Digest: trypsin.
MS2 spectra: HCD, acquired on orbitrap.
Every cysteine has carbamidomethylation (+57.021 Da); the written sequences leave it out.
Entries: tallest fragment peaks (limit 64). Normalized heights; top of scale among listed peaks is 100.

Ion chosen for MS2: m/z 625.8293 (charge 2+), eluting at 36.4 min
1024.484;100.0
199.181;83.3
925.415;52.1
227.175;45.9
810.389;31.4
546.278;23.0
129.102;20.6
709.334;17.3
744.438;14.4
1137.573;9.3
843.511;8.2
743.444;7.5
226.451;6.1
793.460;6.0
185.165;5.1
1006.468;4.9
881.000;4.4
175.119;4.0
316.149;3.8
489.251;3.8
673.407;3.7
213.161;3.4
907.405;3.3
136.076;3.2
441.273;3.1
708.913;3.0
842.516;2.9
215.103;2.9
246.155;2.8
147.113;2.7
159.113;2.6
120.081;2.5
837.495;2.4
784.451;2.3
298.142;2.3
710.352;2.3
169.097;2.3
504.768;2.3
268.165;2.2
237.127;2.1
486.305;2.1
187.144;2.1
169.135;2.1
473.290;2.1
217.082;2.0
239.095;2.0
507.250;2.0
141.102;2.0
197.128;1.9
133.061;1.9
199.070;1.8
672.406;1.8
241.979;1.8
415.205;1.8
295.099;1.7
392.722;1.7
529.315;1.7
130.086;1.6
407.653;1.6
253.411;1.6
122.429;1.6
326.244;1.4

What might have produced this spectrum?
  IIVDTYGGWAR, 0.99

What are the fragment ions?
136.076: imm(Y) | 175.119: y1+ | 185.165: IV-CO internal | 199.070: DT-H2O internal | 199.181: a2+ | 213.161: IV internal | 215.103: VD internal | 217.082: DT internal | 227.175: b2+ | 246.155: y2+ | 298.142: VDT-H2O internal | 316.149: VDT internal | 326.244: b3+ | 415.205: y3-NH3+ | 441.273: b4+ | 546.278: y5+ | 709.334: y6+ | 810.389: y7+ | 907.405: y8-H2O+ | 925.415: y8+ | 1006.468: y9-H2O+ | 1024.484: y9+ | 1137.573: y10+

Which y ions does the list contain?
y1, y2, y5, y6, y7, y8, y9 and y10.

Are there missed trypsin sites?
No site was missed.